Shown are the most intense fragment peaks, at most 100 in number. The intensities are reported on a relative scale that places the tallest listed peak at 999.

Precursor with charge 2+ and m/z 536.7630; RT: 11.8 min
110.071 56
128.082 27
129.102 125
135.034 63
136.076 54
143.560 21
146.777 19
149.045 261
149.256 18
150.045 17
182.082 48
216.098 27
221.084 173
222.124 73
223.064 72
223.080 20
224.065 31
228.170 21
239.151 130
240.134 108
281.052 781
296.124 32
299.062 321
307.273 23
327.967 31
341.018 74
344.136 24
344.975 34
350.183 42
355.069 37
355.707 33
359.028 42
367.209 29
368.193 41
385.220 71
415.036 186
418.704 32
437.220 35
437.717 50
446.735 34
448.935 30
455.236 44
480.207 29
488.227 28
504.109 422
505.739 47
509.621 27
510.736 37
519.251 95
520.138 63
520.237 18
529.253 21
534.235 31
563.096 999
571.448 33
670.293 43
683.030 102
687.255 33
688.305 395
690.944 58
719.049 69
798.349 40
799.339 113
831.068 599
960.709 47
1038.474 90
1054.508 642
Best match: QKQPGHTNY, secure
Modified residues: none
Elemental formula: C46H69N15O15
Theoretical neutral mass: 1071.5098 Da
Mass error: +1.6 ppm
Explained intensity: 17%
From protein: Retinoic acid-induced protein 1 (RAI1, Q7Z5J4)
Location: 1523-1531
Protein's organism: Homo sapiens
Peak annotations: imm H = 110.07, imm Y = 136.08, y1 = 182.08, b2-H2O = 239.15, b2-NH3 = 240.13, y2 = 296.12, b3-H2O = 367.21, b3-NH3 = 368.19, b3 = 385.22, b8-H2O^2 = 437.22, b8-NH3^2 = 437.72, y4 = 534.24, y6-H2O = 670.29, y6 = 688.31, y7-H2O = 798.35, y7-NH3 = 799.34

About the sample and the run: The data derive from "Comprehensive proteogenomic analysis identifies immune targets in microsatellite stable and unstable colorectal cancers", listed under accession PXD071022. The sample material stems from Homo sapiens. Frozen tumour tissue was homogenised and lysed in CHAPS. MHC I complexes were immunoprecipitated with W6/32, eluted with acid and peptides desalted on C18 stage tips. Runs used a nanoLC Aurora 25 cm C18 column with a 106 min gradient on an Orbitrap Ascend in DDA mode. Recorded for this sample: material: primary tumor tissue (colon); clinical group: colorectal adenocarcinoma; extract: HLA class I peptides (W6/32 immunoprecipitation). A protease was not used on the sample before the peptides were measured. MS used: Orbitrap Ascend.